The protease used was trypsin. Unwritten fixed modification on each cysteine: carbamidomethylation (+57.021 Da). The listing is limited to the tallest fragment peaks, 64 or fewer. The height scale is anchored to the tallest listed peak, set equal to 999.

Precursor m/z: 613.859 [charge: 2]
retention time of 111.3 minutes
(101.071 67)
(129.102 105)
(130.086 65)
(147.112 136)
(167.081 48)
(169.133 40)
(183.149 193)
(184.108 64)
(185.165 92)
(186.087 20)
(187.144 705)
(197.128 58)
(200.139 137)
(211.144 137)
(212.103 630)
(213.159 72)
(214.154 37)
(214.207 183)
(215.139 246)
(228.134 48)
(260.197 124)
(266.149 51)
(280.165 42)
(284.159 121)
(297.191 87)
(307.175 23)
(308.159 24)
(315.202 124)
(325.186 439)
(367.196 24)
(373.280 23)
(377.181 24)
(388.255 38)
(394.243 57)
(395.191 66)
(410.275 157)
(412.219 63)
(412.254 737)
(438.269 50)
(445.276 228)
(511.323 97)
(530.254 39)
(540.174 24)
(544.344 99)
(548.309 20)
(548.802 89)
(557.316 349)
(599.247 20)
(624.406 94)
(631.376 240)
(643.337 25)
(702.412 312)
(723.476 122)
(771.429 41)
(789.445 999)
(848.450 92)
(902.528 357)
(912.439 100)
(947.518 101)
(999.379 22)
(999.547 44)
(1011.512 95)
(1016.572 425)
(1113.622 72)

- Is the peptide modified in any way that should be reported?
  Modifications to report: none.

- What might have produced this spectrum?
  LPNISASVGQLK [0.99]

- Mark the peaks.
  Q immonium = 101.07; y1-H2O = 129.10; y1-NH3 = 130.09; y1 = 147.11; a2 = 183.15; internal PN-CO = 184.11; internal GQ = 186.09; internal NI-CO = 200.14; b2 = 211.14; internal PN = 212.10; internal NI = 228.13; y2 = 260.20; a3 = 297.19; b3-H2O = 307.18; b3-NH3 = 308.16; b3 = 325.19; y3 = 388.26; a4 = 410.28; internal PNIS = 412.22; b4 = 438.27; y4 = 445.28; y5 = 544.34; y11-H2O++ = 548.31; y11-NH3++ = 548.80; y11++ = 557.32; y6 = 631.38; y7 = 702.41; y8-H2O = 771.43; y8 = 789.45; y9 = 902.53; y10-NH3 = 999.55; y10 = 1016.57; y11 = 1113.62

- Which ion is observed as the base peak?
  The peak at m/z 789.445 is assigned to y8, which represents the last 8 residues (SASVGQLK), charge 1+.

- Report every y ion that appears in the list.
  y1, y2, y3, y4, y5, y6, y7, y8, y9, y10 and y11.

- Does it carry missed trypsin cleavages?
  None present.